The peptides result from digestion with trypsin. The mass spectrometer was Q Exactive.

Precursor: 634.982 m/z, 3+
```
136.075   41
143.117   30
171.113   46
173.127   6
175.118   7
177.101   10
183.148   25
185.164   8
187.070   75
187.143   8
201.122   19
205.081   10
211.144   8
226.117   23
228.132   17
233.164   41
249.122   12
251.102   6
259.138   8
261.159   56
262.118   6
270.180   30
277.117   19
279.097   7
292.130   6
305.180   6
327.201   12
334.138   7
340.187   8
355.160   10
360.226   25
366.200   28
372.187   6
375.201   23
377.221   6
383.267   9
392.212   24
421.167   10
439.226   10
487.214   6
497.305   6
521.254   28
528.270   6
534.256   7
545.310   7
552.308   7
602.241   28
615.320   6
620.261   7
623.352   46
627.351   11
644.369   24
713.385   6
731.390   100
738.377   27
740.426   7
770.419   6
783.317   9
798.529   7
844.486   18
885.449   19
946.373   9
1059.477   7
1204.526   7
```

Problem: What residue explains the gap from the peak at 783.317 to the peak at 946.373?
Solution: Gap: 163.056 | Match: tyrosine (Y) | Residue mass: 163.063

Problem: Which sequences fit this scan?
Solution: EFDLDYYLLPIESTGK
Confidence: 99%

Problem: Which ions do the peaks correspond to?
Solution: 731.39 y7, 136.08 immonium Y, 602.24 b5-H2O, 366.20 y7 2+, 521.25 y5, 392.21 y4, 277.12 b2, 249.12 a2, 783.32 b6, 946.37 b7, 340.19 int PIE, 305.18 y3, 713.39 y7-H2O, 487.21 b4-H2O

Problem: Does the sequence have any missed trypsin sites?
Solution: It has none.

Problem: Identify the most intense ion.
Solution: Peak at m/z 731.390, assigned y7: the last 7 residues (PIESTGK), charge 1+.

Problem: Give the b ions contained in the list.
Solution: b2, b6 and b7.